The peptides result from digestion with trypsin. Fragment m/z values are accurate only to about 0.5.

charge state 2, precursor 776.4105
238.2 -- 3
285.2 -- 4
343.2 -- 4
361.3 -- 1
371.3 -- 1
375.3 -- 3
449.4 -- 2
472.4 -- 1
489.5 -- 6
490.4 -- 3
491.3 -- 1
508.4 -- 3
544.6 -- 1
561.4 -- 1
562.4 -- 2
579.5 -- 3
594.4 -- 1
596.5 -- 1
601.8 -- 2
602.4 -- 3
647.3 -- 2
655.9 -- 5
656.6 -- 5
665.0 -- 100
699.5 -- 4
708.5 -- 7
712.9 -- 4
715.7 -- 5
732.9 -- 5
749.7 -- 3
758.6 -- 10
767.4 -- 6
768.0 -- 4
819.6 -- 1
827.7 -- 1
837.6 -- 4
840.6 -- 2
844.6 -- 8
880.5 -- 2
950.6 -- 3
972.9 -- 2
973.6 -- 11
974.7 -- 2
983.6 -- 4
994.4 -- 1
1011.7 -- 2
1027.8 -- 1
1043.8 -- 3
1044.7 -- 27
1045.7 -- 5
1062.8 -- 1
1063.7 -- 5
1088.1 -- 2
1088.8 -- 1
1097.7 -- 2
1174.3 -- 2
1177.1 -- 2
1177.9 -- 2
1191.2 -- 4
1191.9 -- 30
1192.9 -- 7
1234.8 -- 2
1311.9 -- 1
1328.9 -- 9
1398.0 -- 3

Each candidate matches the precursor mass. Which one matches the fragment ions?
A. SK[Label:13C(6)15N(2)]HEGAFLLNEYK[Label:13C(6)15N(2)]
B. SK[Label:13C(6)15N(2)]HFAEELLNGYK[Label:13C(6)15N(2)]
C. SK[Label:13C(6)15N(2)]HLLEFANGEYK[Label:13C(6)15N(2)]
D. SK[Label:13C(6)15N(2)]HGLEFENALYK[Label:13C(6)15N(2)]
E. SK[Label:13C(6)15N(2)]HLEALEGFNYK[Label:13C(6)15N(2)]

Best fit: B
Matched fragment ions of the b and y series: 12 for A, 23 for B, 9 for C, 10 for D and 11 for E.

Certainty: 99%
Peaks accounted for: 343.2: b3-H2O+ | 375.3: y3+ | 489.5: y4+ | 508.4: b4+ | 579.5: b5+ | 602.4: y5+ | 665.0: y11++ | 708.5: b6+ | 715.7: y6+ | 837.6: b7+ | 844.6: y7+ | 950.6: b8+ | 973.6: y8+ | 974.7: y8+ isotope | 1044.7: y9+ | 1063.7: b9+ | 1177.9: b10+ | 1191.9: y10+ | 1192.9: y10+ isotope | 1234.8: b11+ | 1328.9: y11+ | 1398.0: b12+